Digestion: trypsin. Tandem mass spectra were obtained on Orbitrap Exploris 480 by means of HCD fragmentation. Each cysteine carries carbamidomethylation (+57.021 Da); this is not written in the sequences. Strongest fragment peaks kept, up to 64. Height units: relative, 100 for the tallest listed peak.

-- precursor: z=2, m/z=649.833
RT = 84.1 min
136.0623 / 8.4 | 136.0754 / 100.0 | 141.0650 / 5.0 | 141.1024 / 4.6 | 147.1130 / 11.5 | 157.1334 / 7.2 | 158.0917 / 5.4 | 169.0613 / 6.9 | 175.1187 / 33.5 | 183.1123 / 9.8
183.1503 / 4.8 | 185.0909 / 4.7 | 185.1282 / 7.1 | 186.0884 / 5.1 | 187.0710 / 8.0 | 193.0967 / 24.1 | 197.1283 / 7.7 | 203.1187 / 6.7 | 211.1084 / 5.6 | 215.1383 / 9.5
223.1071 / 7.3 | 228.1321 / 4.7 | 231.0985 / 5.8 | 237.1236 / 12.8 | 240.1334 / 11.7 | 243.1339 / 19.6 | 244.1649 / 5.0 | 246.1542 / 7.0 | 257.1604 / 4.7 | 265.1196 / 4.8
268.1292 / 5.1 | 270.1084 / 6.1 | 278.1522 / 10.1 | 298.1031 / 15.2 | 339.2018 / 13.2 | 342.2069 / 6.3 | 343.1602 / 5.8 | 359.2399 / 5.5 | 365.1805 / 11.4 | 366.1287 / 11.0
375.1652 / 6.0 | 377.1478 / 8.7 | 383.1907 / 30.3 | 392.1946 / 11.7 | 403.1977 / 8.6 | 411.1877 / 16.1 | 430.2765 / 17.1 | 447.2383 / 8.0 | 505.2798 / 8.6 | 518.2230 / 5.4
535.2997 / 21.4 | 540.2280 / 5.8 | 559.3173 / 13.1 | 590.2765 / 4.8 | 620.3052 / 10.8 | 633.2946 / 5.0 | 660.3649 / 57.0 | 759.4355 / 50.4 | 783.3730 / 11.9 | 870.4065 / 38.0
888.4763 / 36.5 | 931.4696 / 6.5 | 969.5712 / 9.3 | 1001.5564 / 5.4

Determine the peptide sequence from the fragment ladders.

The precursor at m/z 649.833, charge 2+, has a neutral mass of 1297.651 Da.

Reading the y ions from the C-terminus, with water plus a proton (19.018) as the start:
y1 175.1187: +156.1009 = R
y3 359.2399: +184.1212 = a gap consistent with A + L/I
y4 430.2765: +71.0366 = A
y5 559.3173: +129.0408 = E
y6 660.3649: +101.0476 = T
y7 759.4355: +99.0706 = V
y8 888.4763: +129.0408 = E
y9 1001.5564: +113.0801 = L/I
Delta mass, final y ion to intact peptide (MH+): 297.10 = a gap consistent with C(+57.02) + H

b ions in order from the N-terminus, measured from a proton (1.007):
b ion 169.0613: +168.0540 = a gap that this step does not resolve
b ion 298.1031: +129.0418 = E
b ion 411.1877: +113.0846 = L/I
b ion 540.2280: +129.0403 = E

These steps get as far as {168.0540}ELEVTEA{184.1212}R, leaving the gaps open. Mass does not tell L from I, so L stands for either.

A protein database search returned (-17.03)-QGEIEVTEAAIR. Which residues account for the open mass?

Gap 168.0540 -> (-17.03)-QG (168.053)
Gap 184.1212 -> AI (184.121)
Calculated mass 1297.651 Da; observed 1297.651 Da.

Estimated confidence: confident
Fragment assignments: 660.36 -> y6 | 759.44 -> y7 | 888.48 -> y8 | 175.12 -> y1 | 383.19 -> a4 | 430.28 -> y4 | 411.19 -> b4 | 298.10 -> b3 | 559.32 -> y5 | 169.06 -> b2 | 270.11 -> a3 | 540.23 -> b5 | 359.24 -> y3 | 158.09 -> y1-NH3 | 1001.56 -> y9 | 141.07 -> a2